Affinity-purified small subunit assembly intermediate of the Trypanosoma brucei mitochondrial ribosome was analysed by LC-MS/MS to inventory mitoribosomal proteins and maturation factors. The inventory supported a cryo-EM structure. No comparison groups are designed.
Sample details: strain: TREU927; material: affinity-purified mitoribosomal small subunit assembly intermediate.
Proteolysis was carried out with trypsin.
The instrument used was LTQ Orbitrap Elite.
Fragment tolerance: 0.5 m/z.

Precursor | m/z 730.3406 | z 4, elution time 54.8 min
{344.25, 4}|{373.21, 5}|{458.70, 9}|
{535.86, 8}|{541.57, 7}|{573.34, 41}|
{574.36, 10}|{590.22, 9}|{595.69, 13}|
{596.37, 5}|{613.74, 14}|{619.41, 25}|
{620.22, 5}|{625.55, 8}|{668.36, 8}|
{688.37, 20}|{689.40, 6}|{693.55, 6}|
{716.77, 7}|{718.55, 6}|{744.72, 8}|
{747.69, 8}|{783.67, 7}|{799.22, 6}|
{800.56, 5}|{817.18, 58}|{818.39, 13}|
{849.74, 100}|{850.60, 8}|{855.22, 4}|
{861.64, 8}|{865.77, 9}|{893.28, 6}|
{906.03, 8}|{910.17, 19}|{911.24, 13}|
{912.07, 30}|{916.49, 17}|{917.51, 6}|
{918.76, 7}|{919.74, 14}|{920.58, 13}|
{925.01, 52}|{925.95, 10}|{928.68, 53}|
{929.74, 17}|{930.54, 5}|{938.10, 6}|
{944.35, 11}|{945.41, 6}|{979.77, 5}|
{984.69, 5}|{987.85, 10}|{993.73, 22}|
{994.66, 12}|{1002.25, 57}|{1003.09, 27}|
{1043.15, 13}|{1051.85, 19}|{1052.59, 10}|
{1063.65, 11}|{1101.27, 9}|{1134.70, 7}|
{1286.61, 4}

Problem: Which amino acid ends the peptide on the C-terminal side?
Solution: Lysine (K)

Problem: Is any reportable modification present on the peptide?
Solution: None.

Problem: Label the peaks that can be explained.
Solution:
y21(3+): 849.74
b15(2+): 1002.25
b14(2+): 928.68
b22(3+): 925.01
y5: 573.34
b14(3+): 619.41
y6: 688.37
b16(2+): 1051.85
y8: 916.49
b13(3+): 595.69
y9: 1063.65
y5+i: 574.36
y8(2+): 458.70
y10: 1134.70
y6+i: 689.40
y8+i: 917.51
b2: 373.21
b20(2+): 1286.61

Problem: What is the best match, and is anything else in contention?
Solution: WWVNEEHEFVHQYAFVEDPEVTK
How sure: secure

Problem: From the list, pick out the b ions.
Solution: b2, b13, b14, b15, b16, b20 and b22.

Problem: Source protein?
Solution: Uncharacterized protein (Tb10.26.0585, Q389K3), residues 56 to 78.

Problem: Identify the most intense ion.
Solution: m/z 849.74, ion y21(3+), the last 21 residues (VNEEHEFVHQYAFVEDPEVTK), charge 3+.